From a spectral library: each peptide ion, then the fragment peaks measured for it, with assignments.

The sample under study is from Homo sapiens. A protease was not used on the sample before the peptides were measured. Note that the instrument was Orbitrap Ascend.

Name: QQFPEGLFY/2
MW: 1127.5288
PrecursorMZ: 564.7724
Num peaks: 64
119.049 33
120.081 999 immonium F
123.044 33
133.086 16
135.035 16
136.076 211 immonium Y
147.044 35
165.055 230
182.081 356 y1
227.103 47 int. PE
239.115 32 b2-H2O
240.098 40 b2-NH3
257.125 53 b2
284.124 220 int. PEG
301.152 26
315.648 17
329.150 396 y2
344.158 17
369.214 59
374.171 19 int. FPE
386.183 62 b3-H2O
387.165 52 b3-NH3
397.208 73 int. PEGL
404.193 103 b3
423.237 27
424.269 17
431.192 31 int. FPEG
447.330 17
448.218 18
472.256 24
484.219 18 b4-NH3
506.251 80
516.281 54
525.267 80
542.226 33
544.277 65 int. PEGLF
561.303 19
574.298 23
612.275 22 b5-H2O
613.261 17 b5-NH3
627.312 29
635.314 16
644.340 16
653.327 46
655.310 29
669.299 69 b6-H2O
670.285 98 b6-NH3
672.336 71
687.310 259 b6
689.361 53
725.349 19 y6
754.389 40
755.373 57
764.363 20
772.401 132 a7
782.382 153 b7-H2O
783.372 142 b7-NH3
800.394 523 b7
828.420 21
836.430 29
841.514 20
919.464 26 a8
929.449 69 b8-H2O
947.461 97 b8
Probability: 99%

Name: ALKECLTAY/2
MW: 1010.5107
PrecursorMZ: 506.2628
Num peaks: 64
110.071 40
119.049 43
120.081 102
123.044 66
129.102 94
132.102 38
135.034 34
136.076 475 immonium Y
145.097 55
147.044 48
157.134 93 a2
159.112 79
165.055 409
182.081 766 y1
185.129 42 b2
185.165 38
187.144 31
207.113 33
253.118 270 y2
269.113 46
297.155 30
316.187 60
341.218 56
357.205 39
371.201 43 b7-H2O++
392.723 37
401.985 30
404.737 48
418.033 32
474.240 69 int. LKEC
497.313 40
545.276 78 b5
557.276 85
558.297 31
567.331 33
575.286 155
628.312 179
646.322 212
657.370 32
658.359 129 b6
695.389 48
698.422 229
699.349 46
715.421 51
717.359 31
726.385 34
731.406 37
741.396 245 b7-H2O
743.421 143
752.439 42
759.409 277 b7
794.425 30
802.452 63 a8
812.436 215 b8-H2O
824.486 35
826.482 80
827.395 213 y7
830.443 384 b8
881.481 46
897.564 93
913.512 115
940.478 30 y8
1010.553 182
1010.646 999
Probability: 99%

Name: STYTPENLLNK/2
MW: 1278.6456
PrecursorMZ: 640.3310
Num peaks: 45
116.071 28
129.102 31 y1-H2O
136.076 232 immonium Y
143.082 51
159.113 11
161.092 35 a2
171.076 13 b2-H2O
189.087 48 b2
192.102 26
227.103 17 int. PE
237.123 83 int. TY-CO
247.108 14 int. TY-H2O
261.156 34 y2
265.118 72 int. TY
334.140 133 b3-H2O
341.146 31 int. PEN
352.151 18 b3
374.240 36 y3
408.175 15
426.236 14
435.187 39 b4-H2O
453.198 64 b4
454.231 37 int. PENL
487.325 19 y4
539.320 22
567.314 31 int. PENLL
601.369 35 y5
664.333 13
681.357 13 int. PENLLN
682.344 13
730.414 27 y6
809.453 13 y7-H2O
810.438 30 y7-NH3
827.463 999 y7
884.482 10
910.501 22 y8-H2O
911.489 10 y8-NH3
928.511 306 y8
938.499 11
1073.563 106 y9-H2O
1091.573 213 y9
1174.613 22 y10-H2O
1180.568 20
1243.631 27
1261.641 107
Probability: 99%

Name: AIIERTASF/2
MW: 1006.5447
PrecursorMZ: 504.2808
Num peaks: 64
117.018 39
120.081 109 immonium F
129.102 24
130.087 12
131.071 12
133.086 165
136.076 12
147.113 11
149.045 12
157.098 16
157.134 263 a2
161.045 15
165.055 17
166.087 84 y1
178.116 22
182.081 24
185.129 46 b2
191.118 12
199.181 13
205.071 14
205.100 20
207.113 18
219.113 11
222.142 12
240.134 18
249.098 15
253.119 86 y2
269.113 24
281.052 13
283.049 11
353.217 30
389.216 12
400.985 16
423.199 13
432.761 14
487.238 36
532.618 11
545.267 11
571.321 23
581.306 72 y5
644.300 26
658.354 54
664.379 31
676.363 26
684.404 33 b6
692.334 20 y6-H2O
710.348 271 y6
715.391 15
727.447 20 a7
740.468 12
751.417 75
755.443 68 b7
776.489 26
791.369 37
805.422 17 y7-H2O
814.477 14 a8
823.432 999 y7
836.420 13
842.478 78 b8
850.475 17
936.519 17 y8
957.855 13
990.565 32
1008.572 183
Probability: 99%